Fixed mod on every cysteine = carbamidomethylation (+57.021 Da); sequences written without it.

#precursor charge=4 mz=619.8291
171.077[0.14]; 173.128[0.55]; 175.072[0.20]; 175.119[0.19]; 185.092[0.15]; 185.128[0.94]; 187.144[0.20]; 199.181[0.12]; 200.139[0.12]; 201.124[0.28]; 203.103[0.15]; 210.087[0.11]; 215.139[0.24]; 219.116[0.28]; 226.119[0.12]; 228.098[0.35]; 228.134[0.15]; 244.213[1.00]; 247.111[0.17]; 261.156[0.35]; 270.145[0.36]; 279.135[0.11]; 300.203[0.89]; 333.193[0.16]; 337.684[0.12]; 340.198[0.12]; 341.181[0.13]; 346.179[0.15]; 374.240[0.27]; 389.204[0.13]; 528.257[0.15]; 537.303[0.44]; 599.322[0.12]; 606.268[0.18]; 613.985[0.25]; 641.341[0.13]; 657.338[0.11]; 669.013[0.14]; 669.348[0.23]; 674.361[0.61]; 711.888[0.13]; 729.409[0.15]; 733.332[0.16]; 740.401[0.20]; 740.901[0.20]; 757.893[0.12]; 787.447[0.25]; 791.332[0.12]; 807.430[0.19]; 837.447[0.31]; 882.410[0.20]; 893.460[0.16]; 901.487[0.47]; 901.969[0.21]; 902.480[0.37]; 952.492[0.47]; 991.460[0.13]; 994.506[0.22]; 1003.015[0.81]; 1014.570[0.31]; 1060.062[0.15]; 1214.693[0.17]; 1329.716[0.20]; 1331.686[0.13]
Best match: IASSITTESEKDSLLNIHYLNK
ID confidence: high, 99%
Competing matches: none in contention
Monoisotopic mass: 2475.2857 Da; Precursor mass error: +0.6 ppm; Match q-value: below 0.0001; Neutral mass: 2475.287 Da; Stretches of unproven order: I1-A2, S3-I5, T7-E8, S9-E10, S13-L14, N21-K22
Assignments:
171.077[0.14] ?; 173.128[0.55] SI-28 internal; 175.072[0.20] SS internal; 175.119[0.19] ?; 185.092[0.15] TT-18 internal; 185.128[0.94] b2; 187.144[0.20] IT-28 internal; 199.181[0.12] ?; 200.139[0.12] LN-28 internal; 201.124[0.28] SI internal; 203.103[0.15] TT internal; 210.087[0.11] ?; 215.139[0.24] IT internal; 219.116[0.28] ?; 226.119[0.12] ?; 228.098[0.35] ?; 228.134[0.15] LN internal; 244.213[1.00] ?; 247.111[0.17] ?; 261.156[0.35] y2; 270.145[0.36] ?; 279.135[0.11] ?; 300.203[0.89] ?; 333.193[0.16] ?; 337.684[0.12] y5^2; 340.198[0.12] ?; 341.181[0.13] b4-18; 346.179[0.15] ?; 374.240[0.27] y3; 389.204[0.13] SSIT internal; 528.257[0.15] NIHY internal; 537.303[0.44] y4; 599.322[0.12] ?; 606.268[0.18] ?; 613.985[0.25] ?; 641.341[0.13] ?; 657.338[0.11] y5-17; 669.013[0.14] y17^3; 669.348[0.23] y17^3 isotope; 674.361[0.61] ?; 711.888[0.13] ?; 729.409[0.15] y12^2; 733.332[0.16] ?; 740.401[0.20] ?; 740.901[0.20] ?; 757.893[0.12] ?; 787.447[0.25] y6; 791.332[0.12] ?; 807.430[0.19] ?; 837.447[0.31] y14^2; 882.410[0.20] ?; 893.460[0.16] b17-17^2; 901.487[0.47] y7; 901.969[0.21] b17^2; 902.480[0.37] ?; 952.492[0.47] y16^2; 991.460[0.13] ?; 994.506[0.22] y17-17^2; 1003.015[0.81] y17^2; 1014.570[0.31] y8; 1060.062[0.15] ?; 1214.693[0.17] y10; 1329.716[0.20] y11; 1331.686[0.13] ?

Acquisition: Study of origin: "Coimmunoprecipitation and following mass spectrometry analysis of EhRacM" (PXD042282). Organism of origin: Entamoeba histolytica HM-1:IMSS. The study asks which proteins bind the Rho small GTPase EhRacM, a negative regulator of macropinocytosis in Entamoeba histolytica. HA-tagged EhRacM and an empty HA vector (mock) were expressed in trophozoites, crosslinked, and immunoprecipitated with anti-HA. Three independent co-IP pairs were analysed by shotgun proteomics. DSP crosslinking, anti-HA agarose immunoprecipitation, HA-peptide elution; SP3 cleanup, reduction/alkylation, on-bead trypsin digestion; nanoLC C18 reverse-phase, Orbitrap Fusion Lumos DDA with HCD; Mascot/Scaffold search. Conditions of this sample: strain: HM-1:IMSS; material: trophozoites; genotype: HA-EhRacM overexpression; treatment: DSP crosslinking; medium: BIS medium; extract: anti-HA co-immunoprecipitation eluate. The sample was digested using trypsin. Source instrument: Orbitrap Fusion Lumos.